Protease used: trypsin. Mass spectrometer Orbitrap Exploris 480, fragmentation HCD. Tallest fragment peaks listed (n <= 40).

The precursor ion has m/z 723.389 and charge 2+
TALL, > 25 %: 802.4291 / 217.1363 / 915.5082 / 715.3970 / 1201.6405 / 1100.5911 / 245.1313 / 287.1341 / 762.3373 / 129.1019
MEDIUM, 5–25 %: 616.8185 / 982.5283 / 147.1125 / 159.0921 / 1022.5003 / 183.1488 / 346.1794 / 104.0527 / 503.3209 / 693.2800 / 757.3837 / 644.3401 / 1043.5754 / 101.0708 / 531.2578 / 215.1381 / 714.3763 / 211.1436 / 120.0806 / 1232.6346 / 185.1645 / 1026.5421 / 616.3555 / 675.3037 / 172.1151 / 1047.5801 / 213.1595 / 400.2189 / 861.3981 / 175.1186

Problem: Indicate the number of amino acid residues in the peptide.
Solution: Its length is 14 residues.

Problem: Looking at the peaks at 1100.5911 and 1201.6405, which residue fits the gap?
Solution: With a residue mass of 101.0477, threonine (T) matches the gap of 101.0494.

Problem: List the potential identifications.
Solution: {"MLTGQLSPDSGIVK": 0.99}

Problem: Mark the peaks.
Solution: 147.1125 (y1 +K), 503.3209 (y5), 715.3970 (y7 +PD), 802.4291 (y8 +S), 915.5082 (y9 +L), 1043.5754 (y10 +Q), 1100.5911 (y11 +G), 1201.6405 (y12 +T), 245.1313 (b2 +ML), 346.1794 (b3 +T), 531.2578 (b5 +GQ), 644.3401 (b6 +L), 129.1019 (y1-H2O), 1026.5421 (y10-NH3), 217.1363 (a2), 714.3763 (parent-H2O(2+)), 185.1645 (internal-IV-CO), 213.1595 (internal-IV), 215.1381 (internal-LT), 287.1341 (internal-TGQ), 400.2189 (internal-LTGQ), 101.0708 (Q immonium), 104.0527 (M immonium)

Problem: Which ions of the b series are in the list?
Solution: b2, b3, b5 and b6.

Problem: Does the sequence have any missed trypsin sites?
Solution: Zero.

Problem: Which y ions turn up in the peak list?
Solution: y1, y5, y7, y8, y9, y10, y11 and y12.